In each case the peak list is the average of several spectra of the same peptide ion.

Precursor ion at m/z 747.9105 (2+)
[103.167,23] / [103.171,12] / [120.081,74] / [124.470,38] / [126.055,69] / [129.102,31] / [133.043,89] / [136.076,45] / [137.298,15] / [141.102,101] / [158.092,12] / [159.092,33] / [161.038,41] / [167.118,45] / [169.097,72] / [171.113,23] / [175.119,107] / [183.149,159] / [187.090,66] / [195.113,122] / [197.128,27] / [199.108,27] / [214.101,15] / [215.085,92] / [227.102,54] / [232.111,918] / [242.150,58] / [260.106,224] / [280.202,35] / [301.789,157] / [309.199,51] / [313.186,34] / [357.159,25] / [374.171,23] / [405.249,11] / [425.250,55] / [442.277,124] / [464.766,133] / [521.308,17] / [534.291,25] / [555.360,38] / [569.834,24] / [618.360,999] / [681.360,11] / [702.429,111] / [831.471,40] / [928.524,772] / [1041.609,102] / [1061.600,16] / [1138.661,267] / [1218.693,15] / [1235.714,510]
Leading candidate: C[+57.0215]VPPLPEFLPGLR
How sure: 99%
Runners-up: none
Intensity explained: 81%; Backbone bonds with an ion: 9 of 12; Protein: Glutamate-1-semialdehyde 2,1-aminomutase (hemL, P23893); Position in protein: 212-224; Protein's organism: Escherichia coli; Order not fixed by the main ion series: C1-V2, P10-L12
What each peak is:
imm(F)	120.081
a1	133.043
y1-NH3	158.092
internal-PP-CO	167.118
internal-GL	171.113
y1	175.119
internal-PP	195.113
internal-VP	197.128
internal-PE-CO	199.108
internal-PE	227.102
a2	232.111
b2	260.106
b3	357.159
internal-PEF	374.171
internal-PPLP	405.249
y4-NH3	425.250
y4	442.277
y8^2+	464.766
y9^2+	521.308
internal-PPLPE	534.291
y5	555.360
y10^2+	569.834
y11^2+	618.360
internal-PPLPEF	681.360
y6	702.429
y7	831.471
y8	928.524
y9	1041.609
y10	1138.661
y11-NH3	1218.693
y11	1235.714

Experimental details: Species of origin: Escherichia coli. Fragmentation method: HCD.